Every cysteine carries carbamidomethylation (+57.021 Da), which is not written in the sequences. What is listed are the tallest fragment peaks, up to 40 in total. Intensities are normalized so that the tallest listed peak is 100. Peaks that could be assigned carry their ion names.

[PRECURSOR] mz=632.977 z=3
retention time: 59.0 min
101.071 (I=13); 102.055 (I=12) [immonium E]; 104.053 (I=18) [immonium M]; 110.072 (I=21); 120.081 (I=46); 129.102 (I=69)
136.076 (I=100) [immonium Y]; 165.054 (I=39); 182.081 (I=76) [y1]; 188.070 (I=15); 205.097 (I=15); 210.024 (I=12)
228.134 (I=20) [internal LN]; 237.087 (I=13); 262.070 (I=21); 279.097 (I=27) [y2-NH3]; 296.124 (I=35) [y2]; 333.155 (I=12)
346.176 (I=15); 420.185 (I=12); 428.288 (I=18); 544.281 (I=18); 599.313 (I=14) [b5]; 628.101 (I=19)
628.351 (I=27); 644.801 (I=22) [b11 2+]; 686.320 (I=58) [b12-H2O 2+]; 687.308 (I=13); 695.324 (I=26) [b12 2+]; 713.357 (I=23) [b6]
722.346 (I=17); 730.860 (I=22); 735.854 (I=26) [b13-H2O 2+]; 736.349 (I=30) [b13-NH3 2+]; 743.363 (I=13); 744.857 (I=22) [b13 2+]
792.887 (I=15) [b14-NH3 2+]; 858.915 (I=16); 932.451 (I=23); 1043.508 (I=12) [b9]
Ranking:
1. ALREENKSDMNTVLNY (0.99)
Formula: C79H129N23O29S
Intensity explained: 52%
Cleavages seen: 8 of 15
Taxon: Homo sapiens
Precursor neutral mass: 1895.909 Da
Stretches of unproven order: A1-E5, K7-D9, M10-N11

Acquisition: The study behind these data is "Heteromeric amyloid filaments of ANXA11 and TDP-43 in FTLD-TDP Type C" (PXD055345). In terms of species, the sample is from Homo sapiens. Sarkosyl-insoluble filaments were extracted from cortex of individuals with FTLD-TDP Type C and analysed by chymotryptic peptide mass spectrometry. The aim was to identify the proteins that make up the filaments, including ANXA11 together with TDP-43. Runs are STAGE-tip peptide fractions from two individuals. Experimental condition: material: prefrontal cortex, sarkosyl-insoluble filament extract; clinical group: FTLD-TDP type C; extract: sarkosyl-insoluble, chymotrypsin digest; fraction: 2. Peptides were produced with chymotrypsin as the protease. Fragmentation by HCD; spectra measured on Q Exactive Plus.